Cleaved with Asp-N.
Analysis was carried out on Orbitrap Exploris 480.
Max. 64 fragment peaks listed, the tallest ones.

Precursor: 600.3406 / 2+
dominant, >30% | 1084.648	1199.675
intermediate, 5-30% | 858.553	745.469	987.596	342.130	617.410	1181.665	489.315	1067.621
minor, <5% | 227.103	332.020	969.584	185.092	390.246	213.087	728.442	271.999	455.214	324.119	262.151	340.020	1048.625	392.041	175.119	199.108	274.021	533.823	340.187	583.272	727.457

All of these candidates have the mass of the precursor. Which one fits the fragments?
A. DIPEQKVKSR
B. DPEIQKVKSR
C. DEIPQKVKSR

B. Matched b and y ions by option: 9 for A, 13 for B and 9 for C.

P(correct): 99%
Matched peaks: 175.119 (y1+), 262.151 (y2+), 390.246 (y3+), 489.315 (y4+), 617.410 (y5+), 745.469 (y6+), 858.553 (y7+), 987.596 (y8+), 1084.648 (y9+), 213.087 (b2+), 342.130 (b3+), 455.214 (b4+), 583.272 (b5+), 727.457 (y6-H2O+), 728.442 (y6-NH3+), 969.584 (y8-H2O+), 1067.621 (y9-NH3+), 533.823 (y9-H2O++), 324.119 (b3-H2O+), 185.092 (a2+), 1199.675 (p+), 199.108 (internal PE-CO), 227.103 (internal PE), 340.187 (internal PEI)